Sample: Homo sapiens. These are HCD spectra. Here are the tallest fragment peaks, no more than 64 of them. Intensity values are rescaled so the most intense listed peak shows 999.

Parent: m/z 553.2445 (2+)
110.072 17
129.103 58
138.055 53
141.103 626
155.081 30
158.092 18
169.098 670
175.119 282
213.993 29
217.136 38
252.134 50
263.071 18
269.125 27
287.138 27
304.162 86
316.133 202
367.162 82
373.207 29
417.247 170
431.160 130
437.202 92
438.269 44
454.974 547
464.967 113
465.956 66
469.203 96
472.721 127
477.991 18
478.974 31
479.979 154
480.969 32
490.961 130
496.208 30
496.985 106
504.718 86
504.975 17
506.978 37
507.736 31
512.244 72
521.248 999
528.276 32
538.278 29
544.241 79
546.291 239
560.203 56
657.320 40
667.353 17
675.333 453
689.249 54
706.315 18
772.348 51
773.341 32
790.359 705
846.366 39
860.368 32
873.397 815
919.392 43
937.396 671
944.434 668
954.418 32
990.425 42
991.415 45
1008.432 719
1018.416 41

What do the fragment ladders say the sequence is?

The precursor sits at m/z 553.2445 with charge 2+, so the neutral mass is 1104.474 Da.

y-ion ladder, read starting at the C-terminus, from H2O plus a proton (19.018):
y1 175.119: +156.101 = R
y2 304.162: +129.043 = E
y3 417.247: +113.085 = L/I
y4 546.291: +129.044 = E
y5 675.333: +129.042 = E
y6 790.359: +115.026 = D
y7 937.396: +147.037 = M(+15.99)
y8 1008.432: +71.036 = A
From the last y ion up to MH+: 97.05 = P

With a proton (1.007) as the starting point, the b ladder from the N-terminus reads:
b2 169.098: +168.091 = a gap consistent with A + P
b3 316.133: +147.035 = M(+15.99)
b4 431.160: +115.027 = D
b5 560.203: +129.043 = E
b6 689.249: +129.046 = E
End of the b ladder to MH+ - H2O: 398.22 = a gap that this step does not resolve

PAM(ox)DEELER, calculated mass 1104.476 Da, is the peptide that was matched. The mass differences alone cannot distinguish L from I.

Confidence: confident, 99%
Fragment matches: 175.12 is y1 | 304.16 is y2 | 417.25 is y3 | 546.29 is y4 | 675.33 is y5 | 790.36 is y6 | 937.40 is y7 | 469.20 is y7++ | 1008.43 is y8 | 504.72 is y8++ | 169.10 is b2 | 316.13 is b3 | 431.16 is b4 | 560.20 is b5 | 689.25 is b6 | 158.09 is y1-NH3 | 287.14 is y2-NH3 | 528.28 is y4-H2O | 657.32 is y5-H2O | 772.35 is y6-H2O | 773.34 is y6-NH3 | 873.40 is y7-CH4SO | 919.39 is y7-H2O | 437.20 is y7-CH4SO++ | 944.43 is y8-CH4SO | 990.43 is y8-H2O | 991.42 is y8-NH3 | 472.72 is y8-CH4SO++ | 496.21 is y8-NH3++ | 252.13 is b3-CH4SO | 367.16 is b4-CH4SO | 141.10 is a2 | 521.25 is parent-CH4SO++ | 544.24 is parent-H2O++ | 263.07 is M(ox)D internal